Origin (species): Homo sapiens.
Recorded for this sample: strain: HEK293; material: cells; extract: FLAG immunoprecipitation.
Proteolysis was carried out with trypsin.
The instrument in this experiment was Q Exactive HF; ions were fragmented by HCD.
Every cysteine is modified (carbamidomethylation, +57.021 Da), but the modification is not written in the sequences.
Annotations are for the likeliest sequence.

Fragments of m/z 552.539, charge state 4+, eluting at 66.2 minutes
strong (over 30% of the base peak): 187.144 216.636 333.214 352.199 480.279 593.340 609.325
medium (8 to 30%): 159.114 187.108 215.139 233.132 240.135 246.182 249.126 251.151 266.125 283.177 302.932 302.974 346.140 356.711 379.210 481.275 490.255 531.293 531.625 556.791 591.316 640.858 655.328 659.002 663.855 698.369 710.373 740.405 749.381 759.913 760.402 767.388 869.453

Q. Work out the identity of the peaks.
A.
y2+ 246.182
y3+ 333.214
y4+ 480.279
y5+ 609.325
y6+ 710.373
y7+ 767.388
b2+ 215.139
b3+ 352.199
b5+ 593.340
b6+ 740.405
b7+ 869.453
b11++ 663.855
b13++ 749.381
y5-H2O+ 591.316
a2+ 187.144
SV-CO internal 159.114
SV internal 187.108
LH internal 251.151
HQ internal 266.125
LHQ internal 379.210

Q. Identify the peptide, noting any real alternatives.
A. TLHQIFEKLTDNGTEFSVK
Estimated probability: 99%

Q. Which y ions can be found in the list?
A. y2, y3, y4, y5, y6 and y7.

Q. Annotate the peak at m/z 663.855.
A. That peak, m/z 663.855, is b11++: the first 11 residues (TLHQIFEKLTD), charge 2+.